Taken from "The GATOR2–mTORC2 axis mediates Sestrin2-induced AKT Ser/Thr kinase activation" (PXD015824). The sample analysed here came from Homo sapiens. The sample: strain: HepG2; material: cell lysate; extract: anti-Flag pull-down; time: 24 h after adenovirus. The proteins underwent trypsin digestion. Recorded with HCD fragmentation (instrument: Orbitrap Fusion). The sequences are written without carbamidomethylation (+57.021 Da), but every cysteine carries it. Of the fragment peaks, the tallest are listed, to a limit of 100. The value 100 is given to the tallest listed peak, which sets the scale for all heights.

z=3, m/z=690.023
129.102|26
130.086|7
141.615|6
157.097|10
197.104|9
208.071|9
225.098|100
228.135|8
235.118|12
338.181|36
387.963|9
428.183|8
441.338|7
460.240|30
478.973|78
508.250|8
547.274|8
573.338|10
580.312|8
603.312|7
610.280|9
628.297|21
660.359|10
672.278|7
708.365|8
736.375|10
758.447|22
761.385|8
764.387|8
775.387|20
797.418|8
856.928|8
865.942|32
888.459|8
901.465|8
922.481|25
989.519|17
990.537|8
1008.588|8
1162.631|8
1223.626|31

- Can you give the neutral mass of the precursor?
  Take the m/z, subtract 1.00728, multiply what remains by 3, and you get 2067.047 Da.

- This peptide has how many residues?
  The peptide is 18 residues long.

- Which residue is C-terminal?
  Lysine, i.e. K.

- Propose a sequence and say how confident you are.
  SHILEQHPHTLDLSPSEK (confidence 99%)

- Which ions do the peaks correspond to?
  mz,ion
460.240,y4
547.274,y5
660.359,y6
775.387,y7
888.459,y8
989.519,y9
1223.626,y11
865.942,y15^2
922.481,y16^2
225.098,b2
338.181,b3
580.312,b5
708.365,b6
761.385,b13^2
129.102,y1-18
130.086,y1-17
603.312,y11-18^2
736.375,y13-17^2
856.928,y15-18^2
197.104,a2
235.118,int(HP)
508.250,int(LEQH)

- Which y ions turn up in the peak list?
  y4, y5, y6, y7, y8, y9, y11, y15 and y16.